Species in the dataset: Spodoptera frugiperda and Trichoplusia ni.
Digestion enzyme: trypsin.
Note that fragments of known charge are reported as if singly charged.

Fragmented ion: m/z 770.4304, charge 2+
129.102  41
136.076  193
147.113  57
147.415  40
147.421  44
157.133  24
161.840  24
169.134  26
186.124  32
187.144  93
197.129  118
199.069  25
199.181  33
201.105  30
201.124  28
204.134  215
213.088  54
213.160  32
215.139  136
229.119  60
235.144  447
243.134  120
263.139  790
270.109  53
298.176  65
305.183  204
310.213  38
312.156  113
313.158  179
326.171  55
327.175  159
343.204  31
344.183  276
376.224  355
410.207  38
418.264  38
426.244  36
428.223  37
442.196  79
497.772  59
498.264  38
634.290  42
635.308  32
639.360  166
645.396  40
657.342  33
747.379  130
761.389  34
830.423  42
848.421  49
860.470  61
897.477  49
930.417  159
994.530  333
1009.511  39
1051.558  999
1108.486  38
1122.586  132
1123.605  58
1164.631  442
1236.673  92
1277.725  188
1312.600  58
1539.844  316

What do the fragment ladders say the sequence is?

The neutral mass of the precursor (m/z 770.4304, 2+) is 1538.846 Da.

From the C-terminus, the y series, with water plus one proton (19.018) as its origin:
y1 147.113: +128.095 = K
y2 204.134: +57.021 = G
y3 305.183: +101.049 = T
y4 418.264: +113.081 = L/I
y6 645.396: +227.132 = a gap (could be A + R, or L/I + N, or Q + V, in either order)
y8 897.477: +252.081 = a gap (could be D + H, in either order)
y9 994.530: +97.053 = P
y10 1051.558: +57.028 = G
y11 1164.631: +113.073 = L/I
y12 1277.725: +113.094 = L/I
Beyond the last y ion, up to the whole peptide (MH+): 262.13 = a gap (could be V + Y, in either order)

b series, reading in from the N-terminus, initial value a proton (1.007):
b2 263.139: +262.132 = a gap (could be V + Y, in either order)
b3 376.224: +113.085 = L/I
b(n) 1009.511: +633.287 = unidentified residues
b(n) 1122.586: +113.075 = L/I

From b 1009.511, y 645.396 and the neutral mass: 114.05 = N

From these steps alone: [262.132]LLGP[252.081]NLLTGK. Any L could be I.

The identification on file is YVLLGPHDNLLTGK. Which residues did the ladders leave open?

YV weighs 262.132, for the gap of 262.132.
HD weighs 252.086, for the gap of 252.081.
Whole peptide: calculated 1538.846 Da, measured 1538.846.

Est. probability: 99%
Peak identities:
y(1)-H2O	129.10
imm(Y)	136.08
y(1)	147.11
y(2)-H2O	186.12
int(LT-CO)	187.14
int(LT-H2O)	197.13
y(2)	204.13
int(VL)	213.16
int(LT)	215.14
a(2)	235.14
b(2)	263.14
y(3)	305.18
b(3)	376.22
y(4)	418.26
y(9)^2	497.77
y(12)^2	639.36
y(6)	645.40
y(8)	897.48
y(9)	994.53
b(9)	1009.51
y(10)	1051.56
b(10)	1122.59
y(11)	1164.63
y(12)	1277.73
parent	1539.84